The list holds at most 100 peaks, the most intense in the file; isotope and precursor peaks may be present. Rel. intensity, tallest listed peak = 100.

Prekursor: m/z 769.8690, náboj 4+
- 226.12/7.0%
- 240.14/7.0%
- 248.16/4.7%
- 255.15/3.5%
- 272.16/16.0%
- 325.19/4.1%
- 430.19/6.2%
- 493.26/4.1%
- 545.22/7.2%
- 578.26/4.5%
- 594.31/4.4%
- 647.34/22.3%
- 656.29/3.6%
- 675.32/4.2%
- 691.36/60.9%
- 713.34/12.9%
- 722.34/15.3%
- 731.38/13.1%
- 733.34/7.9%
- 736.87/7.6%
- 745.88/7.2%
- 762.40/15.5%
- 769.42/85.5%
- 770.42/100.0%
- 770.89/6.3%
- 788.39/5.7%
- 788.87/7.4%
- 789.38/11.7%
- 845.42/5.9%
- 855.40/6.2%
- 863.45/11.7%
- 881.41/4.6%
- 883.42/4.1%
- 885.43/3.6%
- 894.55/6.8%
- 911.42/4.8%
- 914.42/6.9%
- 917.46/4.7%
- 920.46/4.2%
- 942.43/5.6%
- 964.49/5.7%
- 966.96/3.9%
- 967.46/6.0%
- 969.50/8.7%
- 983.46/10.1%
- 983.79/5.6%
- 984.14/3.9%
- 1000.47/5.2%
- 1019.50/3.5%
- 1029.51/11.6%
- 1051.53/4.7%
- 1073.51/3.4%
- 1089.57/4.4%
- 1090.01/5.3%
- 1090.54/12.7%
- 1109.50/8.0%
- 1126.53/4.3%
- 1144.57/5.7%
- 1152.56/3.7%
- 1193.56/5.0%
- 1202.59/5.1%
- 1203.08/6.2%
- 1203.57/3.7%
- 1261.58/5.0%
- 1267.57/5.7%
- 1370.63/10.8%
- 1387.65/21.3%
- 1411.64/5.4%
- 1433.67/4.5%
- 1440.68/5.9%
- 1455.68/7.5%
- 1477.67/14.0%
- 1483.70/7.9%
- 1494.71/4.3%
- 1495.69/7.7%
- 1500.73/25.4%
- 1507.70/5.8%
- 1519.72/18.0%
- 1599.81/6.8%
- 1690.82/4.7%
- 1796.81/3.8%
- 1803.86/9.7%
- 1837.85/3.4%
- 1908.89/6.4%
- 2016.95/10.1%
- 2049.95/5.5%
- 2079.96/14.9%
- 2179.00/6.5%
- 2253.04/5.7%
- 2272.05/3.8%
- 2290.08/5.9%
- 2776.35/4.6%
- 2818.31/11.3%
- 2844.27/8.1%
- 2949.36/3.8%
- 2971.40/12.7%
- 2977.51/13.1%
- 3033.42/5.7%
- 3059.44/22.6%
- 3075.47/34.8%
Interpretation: KEGDDKPQVFENIVSESTSTTAPTSSATK plus a sodium ion in place of a proton (+21.982 Da), site not determined
Certainty: 0.90
Protein: Uncharacterized protein (SMACR_01282, A0A8S8ZXI4)
Protein positions: 585-613
Taxon: Sordaria macrospora
Measured neutral mass: 3075.447 Da
Fragment assignments:
* 240.14 = b(2)-H2O
* 248.16 = y(2)
* 325.19 = internal PQV
* 430.19 = b(4)
* 493.26 = y(5)
* 545.22 = b(5)
* 594.31 = y(6)
* 656.29 = b(6)-NH3
* 691.36 = y(7)
* 762.40 = y(8)
* 788.87 = y(16)++
* 845.42 = y(17)++
* 863.45 = y(9)
* 881.41 = b(8)-NH3
* 964.49 = y(10)
* 966.96 = y(19)++
* 967.46 = y(19)++ isotope
* 983.46 = y(28)+++
* 983.79 = y(28)+++ isotope
* 1051.53 = y(11)
* 1090.01 = y(21)++
* 1144.57 = b(10)
* 1152.56 = y(12)
* 1193.56 = b(22)++
* 1202.59 = y(23)++
* 1370.63 = b(12)-NH3
* 1387.65 = b(12)
* 1477.67 = y(15)
* 1483.70 = b(13)-NH3
* 1500.73 = b(13)
* 1599.81 = b(14)
* 1803.86 = y(18)
* 1837.85 = b(16)
* 2079.96 = y(20)
* 2290.08 = y(22)-NH3

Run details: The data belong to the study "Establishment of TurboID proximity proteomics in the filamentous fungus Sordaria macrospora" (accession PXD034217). Species: Sordaria macrospora. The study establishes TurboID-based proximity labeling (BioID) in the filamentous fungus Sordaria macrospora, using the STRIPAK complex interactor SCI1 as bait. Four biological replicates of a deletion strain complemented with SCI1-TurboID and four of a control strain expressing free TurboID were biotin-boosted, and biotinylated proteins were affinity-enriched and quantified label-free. Recorded for this sample: material: mycelium; medium: Sordaria Westergaard's medium with 50 nM biotin and 40 mg/L arginine; time: 4 days growth; treatment: biotin boost 10 µM, 30 min; extract: biotin affinity purification (Strep-Tactin). Digest: trypsin. Instrument = Q Exactive HF. The peak lists were processed by MaxQuant, which moves fragments of known charge to their 1+ m/z.